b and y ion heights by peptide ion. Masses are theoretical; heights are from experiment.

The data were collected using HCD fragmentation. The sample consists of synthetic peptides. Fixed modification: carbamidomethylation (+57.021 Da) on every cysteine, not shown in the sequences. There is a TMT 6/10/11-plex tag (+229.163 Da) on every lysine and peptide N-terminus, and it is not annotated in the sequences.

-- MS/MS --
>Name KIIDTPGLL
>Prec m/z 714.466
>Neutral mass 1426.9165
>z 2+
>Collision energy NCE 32
132.102 ; intensité 1 <y1>
245.186 ; intensité 6 <y2>
302.207 ; intensité 1 <y3>
399.260 ; intensité 32 <y4>
464.815 ; intensité 100 <b4++>
500.308 ; intensité 6 <y5>
515.339 ; intensité 43 <b5++>
563.865 ; intensité 7 <b6++>
587.428 ; intensité 6 <b1>
592.376 ; intensité 85 <b7++>
648.918 ; intensité 68 <b8++>
700.512 ; intensité 4 <b2>
813.596 ; intensité 4 <b3>
928.623 ; intensité 18 <b4>
1029.671 ; intensité 15 <b5>
1183.745 ; intensité 4 <b7>

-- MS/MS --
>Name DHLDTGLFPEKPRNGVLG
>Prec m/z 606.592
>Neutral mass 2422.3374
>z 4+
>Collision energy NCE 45
189.123 ; intensité 5 <y2>
241.632 ; intensité 21 <b2++>
298.174 ; intensité 6 <b3++>
345.197 ; intensité 75 <b1>
355.687 ; intensité 36 <b4++>
406.211 ; intensité 4 <b5++>
434.722 ; intensité 17 <b6++>
482.256 ; intensité 100 <b2>
535.338 ; intensité 8 <y8++>
595.340 ; intensité 11 <b3>
599.859 ; intensité 3 <y9++>
615.357 ; intensité 1 <y6>
648.385 ; intensité 31 <y10++>
710.367 ; intensité 10 <b4>
712.410 ; intensité 12 <y7>
721.919 ; intensité 8 <y11++>
806.972 ; intensité 2 <y13++>
811.415 ; intensité 2 <b5>
857.496 ; intensité 1 <y14++>
868.436 ; intensité 8 <b6>
981.520 ; intensité 2 <b7>
1069.668 ; intensité 2 <y8>
1198.711 ; intensité 2 <y9>
1295.763 ; intensité 8 <y10>

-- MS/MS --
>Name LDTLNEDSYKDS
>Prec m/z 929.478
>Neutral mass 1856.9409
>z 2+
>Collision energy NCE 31
343.254 ; intensité 25 <b1>
458.281 ; intensité 56 <b2>
559.329 ; intensité 17 <b3>
578.335 ; intensité 12 <y3>
672.413 ; intensité 17 <b4>
741.398 ; intensité 12 <y4>
786.456 ; intensité 15 <b5>
819.443 ; intensité 36 <b10++>
828.430 ; intensité 77 <y5>
876.956 ; intensité 100 <b11++>
915.498 ; intensité 22 <b6>
943.457 ; intensité 21 <y6>
1030.525 ; intensité 67 <b7>
1072.500 ; intensité 13 <y7>
1117.557 ; intensité 8 <b8>
1186.542 ; intensité 27 <y8>
1280.621 ; intensité 6 <b9>
1299.627 ; intensité 14 <y9>
1400.674 ; intensité 50 <y10>
1515.701 ; intensité 35 <y11>

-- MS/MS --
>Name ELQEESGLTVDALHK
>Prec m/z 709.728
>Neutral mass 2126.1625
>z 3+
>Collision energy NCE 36
257.171 ; intensité 59 <y2++>
313.713 ; intensité 12 <y3++>
349.232 ; intensité 14 <y4++>
359.213 ; intensité 10 <b1>
376.276 ; intensité 73 <y1>
406.745 ; intensité 12 <y5++>
456.279 ; intensité 8 <y6++>
472.297 ; intensité 16 <b2>
506.803 ; intensité 7 <y7++>
513.335 ; intensité 100 <y2>
600.355 ; intensité 27 <b3>
626.419 ; intensité 27 <y3>
697.456 ; intensité 25 <y4>
729.398 ; intensité 29 <b4>
812.483 ; intensité 45 <y5>
858.441 ; intensité 30 <b5>
911.551 ; intensité 16 <y6>
945.473 ; intensité 19 <b6>
1002.494 ; intensité 68 <b7>
1012.599 ; intensité 13 <y7>
1115.578 ; intensité 27 <b8>
1125.683 ; intensité 1 <y8>
1182.704 ; intensité 2 <y9>
1216.626 ; intensité 12 <b9>
1269.736 ; intensité 3 <y10>
1315.694 ; intensité 1 <b10>
1430.721 ; intensité 11 <b11>
1501.758 ; intensité 7 <b12>
1614.842 ; intensité 4 <b13>

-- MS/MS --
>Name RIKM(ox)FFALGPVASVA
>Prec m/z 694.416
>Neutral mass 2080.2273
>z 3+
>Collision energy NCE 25
189.123 ; intensité 38 <y2>
276.155 ; intensité 11 <y3>
347.193 ; intensité 11 <y4>
649.396 ; intensité 16 <b6++>
684.915 ; intensité 5 <b7++>
741.457 ; intensité 14 <b8++>
769.968 ; intensité 22 <b9++>
868.028 ; intensité 49 <b11++>
903.547 ; intensité 59 <b12++>
947.063 ; intensité 100 <b13++>

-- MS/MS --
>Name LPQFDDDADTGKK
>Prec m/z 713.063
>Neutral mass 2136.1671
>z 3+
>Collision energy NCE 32
343.254 ; intensité 50 <b1>
376.276 ; intensité 4 <y1>
395.781 ; intensité 3 <y3++>
446.305 ; intensité 46 <y4++>
503.818 ; intensité 3 <y5++>
539.337 ; intensité 30 <y6++>
568.366 ; intensité 3 <b3>
596.851 ; intensité 15 <y7++>
654.364 ; intensité 14 <y8++>
711.877 ; intensité 6 <y9++>
715.434 ; intensité 2 <b4>
785.412 ; intensité 11 <y10++>
790.555 ; intensité 2 <y3>
830.461 ; intensité 5 <b5>
849.441 ; intensité 3 <y11++>
881.457 ; intensité 3 <b12++>
891.603 ; intensité 4 <y4>
897.967 ; intensité 100 <y12++>
945.488 ; intensité 6 <b6>
1006.630 ; intensité 2 <y5>
1060.515 ; intensité 10 <b7>
1077.667 ; intensité 2 <y6>
1192.694 ; intensité 2 <y7>
1246.579 ; intensité 11 <b9>
1422.748 ; intensité 1 <y9>
1569.816 ; intensité 1 <y10>

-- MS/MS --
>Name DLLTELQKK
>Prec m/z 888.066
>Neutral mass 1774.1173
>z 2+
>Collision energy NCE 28
345.197 ; intensité 26 <b1>
376.276 ; intensité 35 <y1>
458.281 ; intensité 27 <b2>
487.842 ; intensité 12 <y4++>
552.363 ; intensité 5 <y5++>
571.365 ; intensité 44 <b3>
602.887 ; intensité 8 <y6++>
659.429 ; intensité 9 <y7++>
672.413 ; intensité 18 <b4>
700.432 ; intensité 18 <b8++>
715.971 ; intensité 100 <y8++>
733.534 ; intensité 19 <y2>
801.456 ; intensité 34 <b5>
861.592 ; intensité 25 <y3>
914.540 ; intensité 16 <b6>
974.676 ; intensité 22 <y4>
1042.598 ; intensité 12 <b7>
1103.719 ; intensité 11 <y5>
1204.767 ; intensité 22 <y6>
1317.851 ; intensité 10 <y7>
1399.856 ; intensité 8 <b8>
1430.935 ; intensité 6 <y8>

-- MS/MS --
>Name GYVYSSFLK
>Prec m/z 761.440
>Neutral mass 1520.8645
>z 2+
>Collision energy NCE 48
287.192 ; intensité 92 <b1>
376.276 ; intensité 30 <y1>
450.255 ; intensité 100 <b2>
489.360 ; intensité 14 <y2>
549.323 ; intensité 47 <b3>
636.428 ; intensité 5 <y3>
712.387 ; intensité 18 <b4>
723.460 ; intensité 3 <y4>
799.419 ; intensité 12 <b5>
810.492 ; intensité 3 <y5>
886.451 ; intensité 6 <b6>